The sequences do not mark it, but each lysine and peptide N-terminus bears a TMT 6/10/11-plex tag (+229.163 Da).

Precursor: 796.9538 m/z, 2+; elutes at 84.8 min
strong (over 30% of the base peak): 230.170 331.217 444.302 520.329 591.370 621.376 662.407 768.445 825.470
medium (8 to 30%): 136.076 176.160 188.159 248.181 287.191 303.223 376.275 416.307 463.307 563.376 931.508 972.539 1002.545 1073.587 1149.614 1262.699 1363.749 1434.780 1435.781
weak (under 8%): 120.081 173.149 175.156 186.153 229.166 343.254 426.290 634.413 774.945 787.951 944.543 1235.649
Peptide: TIFAYFTGSK
Posterior probability: 99%
Elemental formula: C71[13C]8H119N13[15N]2O19; Monoisotopic mass: 1591.9016 Da; Cleavages seen: 9 of 9; Taxon: Equus caballus; Order taken from the database: none
Interpreted peaks: intact tag at 230.170 | b1 at 331.217 | b2 at 444.302 | b4 at 662.407 | b3 at 591.370 | y4 at 621.376 | y5 at 768.445 | y3 at 520.329 | b5 at 825.470 | y6 at 931.508 | y7 at 1002.545 | y8 at 1149.614 | a1 at 303.223 | y1 at 376.275 | a2 at 416.307 | b6 at 972.539 | y2 at 463.307 | a3 at 563.376 | y9 at 1262.699 | immonium Y at 136.076 | b7 at 1073.587 | a4 at 634.413 | p-H2O++ at 787.951 | b2-H2O at 426.290 | a6 at 944.543 | immonium F at 120.081

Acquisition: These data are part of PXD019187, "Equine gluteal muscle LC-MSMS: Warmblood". Sample from Equus caballus. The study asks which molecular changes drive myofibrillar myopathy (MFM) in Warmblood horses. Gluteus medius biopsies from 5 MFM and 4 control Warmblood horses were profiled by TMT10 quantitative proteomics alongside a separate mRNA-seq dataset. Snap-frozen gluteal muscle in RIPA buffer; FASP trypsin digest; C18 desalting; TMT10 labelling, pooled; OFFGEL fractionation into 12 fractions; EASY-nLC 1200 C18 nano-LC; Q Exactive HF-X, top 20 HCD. Protease for the digest: trypsin.